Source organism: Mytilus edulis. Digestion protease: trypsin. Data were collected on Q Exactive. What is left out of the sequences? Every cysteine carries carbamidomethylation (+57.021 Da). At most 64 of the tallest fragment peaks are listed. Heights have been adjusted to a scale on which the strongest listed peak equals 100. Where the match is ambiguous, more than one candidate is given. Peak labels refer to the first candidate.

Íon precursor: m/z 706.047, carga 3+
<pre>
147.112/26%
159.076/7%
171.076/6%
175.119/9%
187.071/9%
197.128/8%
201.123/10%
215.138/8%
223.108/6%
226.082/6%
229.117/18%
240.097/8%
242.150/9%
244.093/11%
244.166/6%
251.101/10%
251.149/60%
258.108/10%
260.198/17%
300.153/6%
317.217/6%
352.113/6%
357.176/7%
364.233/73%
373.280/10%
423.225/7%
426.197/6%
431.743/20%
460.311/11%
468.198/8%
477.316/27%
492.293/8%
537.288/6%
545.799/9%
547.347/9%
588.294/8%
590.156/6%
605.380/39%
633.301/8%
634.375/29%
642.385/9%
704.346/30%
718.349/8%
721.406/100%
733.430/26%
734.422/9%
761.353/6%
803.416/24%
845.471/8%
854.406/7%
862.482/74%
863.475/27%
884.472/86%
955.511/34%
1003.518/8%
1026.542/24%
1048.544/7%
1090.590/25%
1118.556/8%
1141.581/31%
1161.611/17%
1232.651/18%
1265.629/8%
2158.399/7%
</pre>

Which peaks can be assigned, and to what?
147.112 [y_1 +K]; 260.198 [y_2 +L]; 373.280 [y_3 +L]; 460.311 [y_4 +S]; 547.347 [y_5 +S]; 634.375 [y_6 +S]; 721.406 [y_7 +S]; 884.472 [y_8 +Y]; 955.511 [y_9 +A]; 1026.542 [y_10 +A]; 1141.581 [y_11 +D]; 251.149 [b_2 +LH]; 364.233 [b_3 +I]; 477.316 [b_4 +L]; 605.380 [b_5 +Q]; 733.430 [b_6 +Q]; 862.482 [b_7 +E]; 431.743 [b_7(2+)]; 1090.590 [b_9 +LD]; 545.799 [b_9(2+)]; 1161.611 [b_10 +A]; 1232.651 [b_11 +A]; 423.225 [b_7-NH3(2+)]; 537.288 [b_9-NH3(2+)]; 159.076 [DA-CO internal]; 187.071 [DA internal]; 201.123 [SL internal]; 223.108 [YS-CO internal]; 229.117 [LD internal]; 240.097 [QE-H2O internal]; 242.150 [LQ internal]; 251.101 [YS internal]; 258.108 [QE internal]; 300.153 [LDA internal]; 492.293 [HILQ internal]

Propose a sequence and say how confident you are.
LHILQQELDAAYSSSSLLK (confidence 99%)

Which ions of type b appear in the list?
b2, b3, b4, b5, b6, b7, b9, b10 and b11.

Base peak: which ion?
The peak at m/z 721.406 is y_7: the last 7 residues (SSSSLLK), charge 1+.